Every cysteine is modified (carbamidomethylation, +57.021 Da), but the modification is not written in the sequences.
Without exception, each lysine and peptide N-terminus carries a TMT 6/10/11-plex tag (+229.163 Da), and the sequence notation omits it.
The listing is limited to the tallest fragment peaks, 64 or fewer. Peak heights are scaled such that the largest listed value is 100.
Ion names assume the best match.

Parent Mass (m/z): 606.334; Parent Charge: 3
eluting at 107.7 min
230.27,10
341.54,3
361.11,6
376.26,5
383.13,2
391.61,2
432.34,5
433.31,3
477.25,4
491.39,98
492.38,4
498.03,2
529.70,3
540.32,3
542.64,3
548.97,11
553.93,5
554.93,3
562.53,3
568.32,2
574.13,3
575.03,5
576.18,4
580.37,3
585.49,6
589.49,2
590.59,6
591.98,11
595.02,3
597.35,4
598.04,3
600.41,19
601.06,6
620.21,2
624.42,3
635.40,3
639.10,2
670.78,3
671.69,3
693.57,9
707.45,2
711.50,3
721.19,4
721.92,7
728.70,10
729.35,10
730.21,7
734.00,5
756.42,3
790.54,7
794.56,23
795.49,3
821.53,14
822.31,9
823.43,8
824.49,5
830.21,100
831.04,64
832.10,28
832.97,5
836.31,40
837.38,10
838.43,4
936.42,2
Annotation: 376.26 y1; 477.25 y2; 624.42 y3; 491.39 y4(2+); 548.97 y5(2+); 693.57 y7(2+); 729.35 y8(2+); 432.34 b2; 591.98 b3; 836.31 b5; 600.41 parent-H2O(3+); 837.38 b5 13C
Proposed sequence: MACEDKFTK - 0.99
Chemical formula: C71[13C]12H136N15[15N]3O22S2 | Intensity explained: 35% | Bonds covered: 8 of 8 | From protein: Aldehyde oxidase 1 (Aox1, Q9Z0U5) | Residues whose order the peaks leave open: none

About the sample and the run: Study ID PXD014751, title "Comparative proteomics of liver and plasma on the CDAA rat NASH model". Sample: Rattus norvegicus. Sample conditions: strain: Han Wistar (RjHan:WI); time: 12 weeks on diet; diet: CDAA and CSAA animals mixed in one TMT plex. The peptides result from digestion with trypsin. Instrument used: Orbitrap Fusion Lumos. Fragmentation used: CID. Fragment m/z values are accurate only to about 0.5.